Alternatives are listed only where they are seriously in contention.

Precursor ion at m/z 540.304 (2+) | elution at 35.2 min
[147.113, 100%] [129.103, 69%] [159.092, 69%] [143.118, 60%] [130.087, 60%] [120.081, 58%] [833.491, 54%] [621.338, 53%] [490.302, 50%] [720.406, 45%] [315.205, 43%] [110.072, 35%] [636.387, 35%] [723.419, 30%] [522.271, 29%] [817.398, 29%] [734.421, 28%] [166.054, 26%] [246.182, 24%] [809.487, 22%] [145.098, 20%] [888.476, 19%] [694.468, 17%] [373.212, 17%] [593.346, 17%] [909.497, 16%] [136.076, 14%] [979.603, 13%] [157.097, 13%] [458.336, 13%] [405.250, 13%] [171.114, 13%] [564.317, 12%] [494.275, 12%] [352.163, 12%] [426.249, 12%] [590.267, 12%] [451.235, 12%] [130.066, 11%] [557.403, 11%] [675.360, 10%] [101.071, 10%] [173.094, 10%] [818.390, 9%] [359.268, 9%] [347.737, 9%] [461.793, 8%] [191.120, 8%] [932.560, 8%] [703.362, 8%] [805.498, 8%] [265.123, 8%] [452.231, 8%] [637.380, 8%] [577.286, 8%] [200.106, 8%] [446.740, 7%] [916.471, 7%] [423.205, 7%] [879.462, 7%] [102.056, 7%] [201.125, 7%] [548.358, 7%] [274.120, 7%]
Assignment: GIWSPLHAAK
Probability correct: 99%
Monoisotopic mass: 1078.5924 Da
Backbone bonds with an ion: 5 of 9
Protein: Large ribosomal subunit protein mL43 (MRPL51, Q06090)
Protein positions: 127-136
Observed mass: 1078.593 Da
Peak labels:
y1	147.113
y4	426.249
y6	636.387
y7	723.419
y8	909.497
b2	171.114
y1-18	129.103
y1-17	130.087
y2-17	201.125
y8-17^2	446.740
a2	143.118
immonium H	110.072
immonium W	159.092

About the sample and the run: Species of origin: Saccharomyces cerevisiae. Conditions of this sample: material: mitochondria; genotype: fmp40 deletion; method: Orbitrap Exploris 480, DDA positive mode. Protease: trypsin. Frag. method: HCD.